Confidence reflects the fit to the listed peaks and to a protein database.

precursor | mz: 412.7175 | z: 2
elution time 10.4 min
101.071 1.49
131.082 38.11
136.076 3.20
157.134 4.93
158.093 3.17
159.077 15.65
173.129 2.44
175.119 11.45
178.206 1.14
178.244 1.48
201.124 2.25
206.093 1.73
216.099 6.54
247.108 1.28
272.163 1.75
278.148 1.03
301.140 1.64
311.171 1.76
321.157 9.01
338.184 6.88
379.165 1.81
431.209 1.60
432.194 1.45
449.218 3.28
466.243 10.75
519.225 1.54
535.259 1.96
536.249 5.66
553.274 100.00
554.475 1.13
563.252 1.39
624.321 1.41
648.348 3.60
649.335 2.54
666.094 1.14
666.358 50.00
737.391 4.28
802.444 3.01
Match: SAISQYR
Confidence: firm
Lower-ranked matches: none
Precursor mass error: +2.0 ppm; Matched intensity: 91%; Order not shown by the fragments: none
Peak assignments:
ion	m/z
y(4)	553.274
y(5)	666.358
a(2)	131.082
b(2)	159.077
y(1)	175.119
y(3)	466.243
y(2)-NH3	321.157
y(2)	338.184
int. SQ	216.099
y(4)-NH3	536.249
y(6)	737.391
y(5)-H2O	648.348
y(3)-NH3	449.218
immonium Y	136.076
y(1)-NH3	158.093
y(5)-NH3	649.335
int. IS-CO	173.129
int. IS	201.124
y(4)-H2O	535.259
int. SQY	379.165
b(3)	272.163
immonium Q	101.071

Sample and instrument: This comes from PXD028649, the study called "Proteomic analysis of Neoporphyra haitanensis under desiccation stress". The biological source of the sample is Pyropia haitanensis. Sample details: material: thalli; treatment: desiccation to 5% relative water content. The digesting enzyme was trypsin. The spectra come from Orbitrap Fusion Lumos, and fragmentation was by HCD.